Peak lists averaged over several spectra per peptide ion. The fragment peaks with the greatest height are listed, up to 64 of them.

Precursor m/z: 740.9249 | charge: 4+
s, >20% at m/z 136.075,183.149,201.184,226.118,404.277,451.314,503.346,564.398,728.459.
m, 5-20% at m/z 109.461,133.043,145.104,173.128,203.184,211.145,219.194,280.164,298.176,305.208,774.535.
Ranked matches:
1. [+304.2054]-VVPQISC[+57.0215]PISLFTYYNPILK[+304.2054] (0.90)
PTMs: an iTRAQ 8-plex tag on the N-terminus, carbamidomethylation on C7 and an iTRAQ 8-plex tag on K20 | Matched intensity: 86% | Backbone bonds with an ion: 6 of 19 | Source protein: Tryptophan synthase alpha chain, chloroplastic (TSA1, Q42529) | Protein's organism: Arabidopsis thaliana | Residues whose order the peaks leave open: P3-Q4, I5-N16, P17-I18
Marked peaks: 133.043: imm(C(cam)), 136.075: imm(Y), 183.149: PI-CO internal, 211.145: PI internal, 226.118: PQ internal, 280.164: PIS-H2O internal, 298.176: PIS internal, 305.208: cleaved tag, 404.277: b1, 451.314: y1, 503.346: b2, 564.398: y2, 728.459: b4, 774.535: y4

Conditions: The analysed material came from Arabidopsis thaliana. Note that fragmentation was by HCD.